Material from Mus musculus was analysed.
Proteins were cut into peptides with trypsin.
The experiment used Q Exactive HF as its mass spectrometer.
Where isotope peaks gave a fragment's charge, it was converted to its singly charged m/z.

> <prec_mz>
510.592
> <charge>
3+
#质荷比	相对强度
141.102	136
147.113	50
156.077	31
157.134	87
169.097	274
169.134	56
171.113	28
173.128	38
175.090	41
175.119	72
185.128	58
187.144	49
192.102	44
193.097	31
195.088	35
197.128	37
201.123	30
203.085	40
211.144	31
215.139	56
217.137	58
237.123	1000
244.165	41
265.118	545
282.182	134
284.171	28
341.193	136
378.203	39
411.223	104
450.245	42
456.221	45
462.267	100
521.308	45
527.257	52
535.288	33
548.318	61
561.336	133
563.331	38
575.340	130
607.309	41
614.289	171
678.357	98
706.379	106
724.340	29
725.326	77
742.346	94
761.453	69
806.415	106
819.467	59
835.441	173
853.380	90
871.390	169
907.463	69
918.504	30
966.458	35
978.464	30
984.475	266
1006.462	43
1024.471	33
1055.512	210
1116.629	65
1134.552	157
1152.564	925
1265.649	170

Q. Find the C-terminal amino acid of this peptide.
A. Lysine, written K.

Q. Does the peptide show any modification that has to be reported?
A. Modifications to report: none.

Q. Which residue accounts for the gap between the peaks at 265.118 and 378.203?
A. The gap amounts to 113.085; the matching residue is leucine or isoleucine (L/I) at residue mass 113.084.

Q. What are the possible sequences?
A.
#1 TYIPALEQSADGHK (0.99)

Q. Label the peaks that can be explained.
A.
147.113: y1
284.171: y2
341.193: y3
456.221: y4
527.257: y5
614.289: y6
742.346: y7
871.390: y8
984.475: y9
1055.512: y10
1152.564: y11
1265.649: y12
265.118: b2
378.203: b3
724.340: y7-H2O
725.326: y7-NH3
853.380: y8-H2O
966.458: y9-H2O
1134.552: y11-H2O
237.123: a2
141.102: int. PA-CO
157.134: int. AL-CO
169.097: int. PA
185.128: int. AL
195.088: int. GH
211.144: int. IP
282.182: int. IPA
411.223: int. PALE

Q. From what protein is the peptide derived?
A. RNA-binding protein 10 (Rbm10, Q99KG3), residues 614 to 627.

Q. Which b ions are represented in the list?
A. b2 and b3.